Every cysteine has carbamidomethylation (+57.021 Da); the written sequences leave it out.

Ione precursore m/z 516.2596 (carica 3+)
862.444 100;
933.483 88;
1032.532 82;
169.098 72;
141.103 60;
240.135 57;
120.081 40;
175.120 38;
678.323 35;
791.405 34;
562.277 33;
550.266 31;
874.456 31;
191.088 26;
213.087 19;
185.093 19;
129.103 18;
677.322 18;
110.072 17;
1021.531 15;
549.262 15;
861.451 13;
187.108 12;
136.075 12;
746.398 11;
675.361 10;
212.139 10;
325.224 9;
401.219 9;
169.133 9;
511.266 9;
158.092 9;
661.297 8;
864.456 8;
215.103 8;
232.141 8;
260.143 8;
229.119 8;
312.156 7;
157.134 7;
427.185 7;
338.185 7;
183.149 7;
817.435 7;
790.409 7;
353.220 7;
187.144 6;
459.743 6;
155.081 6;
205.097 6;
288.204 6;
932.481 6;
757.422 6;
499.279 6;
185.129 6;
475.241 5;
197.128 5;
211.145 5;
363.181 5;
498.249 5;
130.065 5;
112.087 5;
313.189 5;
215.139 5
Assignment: DPVDVFGAALSHYR (prob. 0.99)
PTMs: none
Precursor error: -0.4 ppm
Share of listed intensity explained: 26%
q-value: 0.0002
Protein match: NAD-specific glutamate dehydrogenase (gdhB2, A0ABY3Z564)
Protein positions: 59-72
Precursor neutral mass: 1545.757 Da
Order taken from the database: D1-P2
Assigned peaks: {"110.072": "imm(H)", "112.087": "imm(R-NH3)", "120.081": "imm(F)", "136.075": "imm(Y)", "158.092": "y1-NH3", "175.120": "y1", "185.093": "a2", "213.087": "b2", "312.156": "b3", "313.189": "int(GAAL)", "338.185": "y2", "427.185": "b4", "475.241": "y3", "511.266": "y9(2+)", "562.277": "y4", "675.361": "y5", "746.398": "y6", "817.435": "y7", "874.456": "y8", "1021.531": "y9"}

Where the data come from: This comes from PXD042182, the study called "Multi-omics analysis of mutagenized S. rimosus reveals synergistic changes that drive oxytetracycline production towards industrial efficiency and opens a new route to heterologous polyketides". The biological material was derived from Streptomyces rimosus subsp. rimosus. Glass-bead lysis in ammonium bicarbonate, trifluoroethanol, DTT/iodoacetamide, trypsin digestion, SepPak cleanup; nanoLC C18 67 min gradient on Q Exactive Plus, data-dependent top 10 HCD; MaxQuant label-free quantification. Conditions of this sample: material: cells. Enzyme used for proteolysis: trypsin. Note that fragments of known charge are reported as if singly charged.